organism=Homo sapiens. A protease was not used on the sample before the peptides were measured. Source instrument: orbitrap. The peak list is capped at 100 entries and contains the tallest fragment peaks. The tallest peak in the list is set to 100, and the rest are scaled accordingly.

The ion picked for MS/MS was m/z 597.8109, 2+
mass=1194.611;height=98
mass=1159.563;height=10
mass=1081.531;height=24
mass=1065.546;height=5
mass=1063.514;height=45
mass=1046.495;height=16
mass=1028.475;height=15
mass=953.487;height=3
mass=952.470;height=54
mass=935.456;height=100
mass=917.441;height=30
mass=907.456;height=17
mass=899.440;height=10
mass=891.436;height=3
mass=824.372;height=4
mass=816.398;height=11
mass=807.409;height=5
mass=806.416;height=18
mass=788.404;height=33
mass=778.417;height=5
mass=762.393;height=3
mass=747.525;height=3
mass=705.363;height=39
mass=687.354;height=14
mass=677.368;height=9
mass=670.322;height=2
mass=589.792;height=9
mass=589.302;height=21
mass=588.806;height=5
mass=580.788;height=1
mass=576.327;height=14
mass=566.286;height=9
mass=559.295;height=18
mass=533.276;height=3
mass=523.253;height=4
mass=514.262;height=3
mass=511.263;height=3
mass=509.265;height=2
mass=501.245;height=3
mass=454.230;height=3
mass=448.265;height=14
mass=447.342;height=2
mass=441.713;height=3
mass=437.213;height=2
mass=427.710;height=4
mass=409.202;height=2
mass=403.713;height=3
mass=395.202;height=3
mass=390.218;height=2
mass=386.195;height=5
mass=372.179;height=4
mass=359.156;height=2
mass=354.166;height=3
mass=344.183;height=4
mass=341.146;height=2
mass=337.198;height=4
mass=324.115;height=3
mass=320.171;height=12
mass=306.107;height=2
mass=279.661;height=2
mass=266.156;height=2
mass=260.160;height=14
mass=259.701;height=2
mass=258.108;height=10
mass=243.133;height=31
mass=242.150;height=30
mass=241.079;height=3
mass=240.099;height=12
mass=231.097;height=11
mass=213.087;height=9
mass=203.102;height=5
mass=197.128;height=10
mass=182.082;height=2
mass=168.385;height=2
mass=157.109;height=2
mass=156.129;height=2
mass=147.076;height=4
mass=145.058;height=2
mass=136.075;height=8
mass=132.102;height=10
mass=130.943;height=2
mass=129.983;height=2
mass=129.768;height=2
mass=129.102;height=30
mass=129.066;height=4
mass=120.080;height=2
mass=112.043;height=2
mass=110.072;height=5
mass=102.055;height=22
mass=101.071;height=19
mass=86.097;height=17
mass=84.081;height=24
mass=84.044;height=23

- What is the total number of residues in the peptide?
  Peptide length = 9 residues.

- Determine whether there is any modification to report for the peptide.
  None to report.

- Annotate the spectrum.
  y1 132.10 | y2 260.16 | b2 320.17 | b3 448.27 | b4 576.33 | b5 705.36 | b6 806.42 | b6++ 403.71 | b7 935.46 | b8 1063.51 | y2-H2O 242.15 | y2-NH3 243.13 | y3-NH3 372.18 | b4-NH3 559.30 | b4-H2O++ 279.66 | b5-H2O 687.35 | b5-H2O++ 344.18 | b6-H2O 788.40 | b6-NH3++ 395.20 | b7-H2O 917.44 | b8-NH3 1046.50 | b8-H2O++ 523.25 | a5 677.37 | a6 778.42 | a7 907.46 | prec-H2O++ 588.81 | prec 1194.61 | internal ET-CO 203.10 | internal ET-H2O 213.09 | internal ET 231.10 | internal QE-H2O 240.10 | internal QE 258.11 | internal QET-H2O 341.15 | internal QET 359.16 | immonium E-H2O 84.04 | immonium K-NH3 84.08 | immonium L/I 86.10 | immonium Q 101.07 | immonium E 102.06 | immonium Y 136.08

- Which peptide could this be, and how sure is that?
  RYKQETEQL (confidence 99%)

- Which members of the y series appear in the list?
  y1 and y2.

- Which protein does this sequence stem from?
  Unconventional myosin-Va (MYO5A, Q9Y4I1), residues 1015 to 1023.

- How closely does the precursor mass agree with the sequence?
  The calculated m/z is 597.8093, so the error is +2.7 ppm.

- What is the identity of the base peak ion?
  mz=935.456; ion=b7; description=the first 7 residues (RYKQETE), charge 1+